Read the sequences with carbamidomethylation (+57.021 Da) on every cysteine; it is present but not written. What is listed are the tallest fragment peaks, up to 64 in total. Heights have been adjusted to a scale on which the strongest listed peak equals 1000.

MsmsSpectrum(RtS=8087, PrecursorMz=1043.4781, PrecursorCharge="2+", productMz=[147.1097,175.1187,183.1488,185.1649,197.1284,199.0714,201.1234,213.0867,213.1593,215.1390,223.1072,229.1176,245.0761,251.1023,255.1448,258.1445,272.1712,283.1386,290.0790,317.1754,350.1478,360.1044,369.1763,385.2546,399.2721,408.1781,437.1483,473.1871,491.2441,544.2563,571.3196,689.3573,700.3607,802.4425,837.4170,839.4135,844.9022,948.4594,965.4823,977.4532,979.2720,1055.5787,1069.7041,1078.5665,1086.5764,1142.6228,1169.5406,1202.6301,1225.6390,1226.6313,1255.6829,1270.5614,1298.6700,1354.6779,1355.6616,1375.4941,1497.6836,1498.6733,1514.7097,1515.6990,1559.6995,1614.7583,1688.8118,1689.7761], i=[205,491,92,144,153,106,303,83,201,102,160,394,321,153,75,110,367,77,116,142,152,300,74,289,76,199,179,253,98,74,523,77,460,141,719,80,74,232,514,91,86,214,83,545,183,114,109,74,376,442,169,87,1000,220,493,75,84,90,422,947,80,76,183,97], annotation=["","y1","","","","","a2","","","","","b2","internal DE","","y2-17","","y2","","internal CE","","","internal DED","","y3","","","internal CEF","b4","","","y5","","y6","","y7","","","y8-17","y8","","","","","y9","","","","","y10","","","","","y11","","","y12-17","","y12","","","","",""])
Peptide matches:
1) IDEDVCEFLQHEGELPR: confident
Formula: C89H136N24O32S; Theoretical neutral mass: 2084.9473 Da; Intensity explained: 49%; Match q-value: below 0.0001; Precursor neutral mass: 2084.942 Da

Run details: Species: Schistosoma mansoni. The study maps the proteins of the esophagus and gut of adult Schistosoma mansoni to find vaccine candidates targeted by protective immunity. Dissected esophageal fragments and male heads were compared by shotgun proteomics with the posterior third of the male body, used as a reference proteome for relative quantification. Sample conditions: material: male posterior third (back end); time: adult, 45 days after mouse infection; sex: male. Cleavage enzyme: trypsin.